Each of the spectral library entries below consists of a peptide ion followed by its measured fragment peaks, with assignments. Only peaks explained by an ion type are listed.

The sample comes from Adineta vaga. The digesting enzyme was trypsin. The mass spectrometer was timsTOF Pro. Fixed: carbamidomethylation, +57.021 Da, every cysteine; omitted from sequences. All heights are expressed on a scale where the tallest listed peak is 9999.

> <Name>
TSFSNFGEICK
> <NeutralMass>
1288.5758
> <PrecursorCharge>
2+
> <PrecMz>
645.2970
307.143,2076 [y2]
318.144,1344 [b3-H2O]
405.175,688 [b4-H2O]
420.227,1367 [y3]
423.188,473 [b4]
520.209,725 [b5-NH3]
549.271,909 [y4]
606.293,8017 [y5]
636.288,701 [precursor-H2O++]
684.297,611 [b6]
753.360,6332 [y6]
867.404,5048 [y7]
954.435,9999 [y8]
1084.483,1164 [y9-NH3]
1101.503,5771 [y9]
1170.523,1016 [y10-H2O]
1188.535,1136 [y10]
1289.581,1039 [precursor]
Assignment confidence: very high